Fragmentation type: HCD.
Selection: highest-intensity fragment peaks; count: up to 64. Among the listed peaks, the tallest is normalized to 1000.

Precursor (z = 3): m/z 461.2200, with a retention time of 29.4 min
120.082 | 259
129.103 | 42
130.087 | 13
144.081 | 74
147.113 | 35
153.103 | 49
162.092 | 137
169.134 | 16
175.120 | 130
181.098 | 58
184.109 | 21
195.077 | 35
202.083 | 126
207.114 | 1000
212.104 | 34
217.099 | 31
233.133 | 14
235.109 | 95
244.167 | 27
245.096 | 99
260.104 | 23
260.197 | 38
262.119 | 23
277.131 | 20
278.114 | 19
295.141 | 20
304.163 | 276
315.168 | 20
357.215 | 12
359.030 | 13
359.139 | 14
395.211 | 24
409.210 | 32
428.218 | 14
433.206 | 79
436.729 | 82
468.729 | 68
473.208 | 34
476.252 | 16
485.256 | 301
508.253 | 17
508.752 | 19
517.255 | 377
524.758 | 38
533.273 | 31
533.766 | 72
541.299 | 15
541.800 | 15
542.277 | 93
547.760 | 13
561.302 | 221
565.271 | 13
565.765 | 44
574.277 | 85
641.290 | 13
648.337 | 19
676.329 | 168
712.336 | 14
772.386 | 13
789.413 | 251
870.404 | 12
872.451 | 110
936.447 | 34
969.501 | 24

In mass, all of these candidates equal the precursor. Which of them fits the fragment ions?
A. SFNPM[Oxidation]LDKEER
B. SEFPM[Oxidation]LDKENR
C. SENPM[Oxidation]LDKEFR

Candidate A, SFNPM[Oxidation]LDKEER.

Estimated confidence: 0.99
Peak annotations:
* 207.114 = a2
* 517.255 = y8^2+
* 485.256 = y8-CH4SO^2+
* 304.163 = y2
* 120.082 = imm. F
* 789.413 = y6
* 561.302 = y4
* 676.329 = y5
* 175.120 = y1
* 872.451 = y7-CH4SO
* 245.096 = internal-PM[Oxidation]
* 235.109 = b2
* 542.277 = y9-CH4SO^2+
* 574.277 = y9^2+
* 436.729 = y7-CH4SO^2+
* 433.206 = y3
* 468.729 = y7^2+
* 565.765 = y9-NH3^2+
* 936.447 = y7
* 473.208 = internal-PM[Oxidation]LD
* 212.104 = internal-NP
* 217.099 = b2-H2O
* 395.211 = y6^2+
* 969.501 = y8-CH4SO
* 262.119 = internal-FN
* 184.109 = internal-NP-CO
* 508.752 = y8-H2O^2+ M+1
* 508.253 = y8-H2O^2+
* 359.139 = internal-NPM[Oxidation]
* 772.386 = y6-NH3
* 565.271 = y9-H2O^2+
* 357.215 = internal-LDK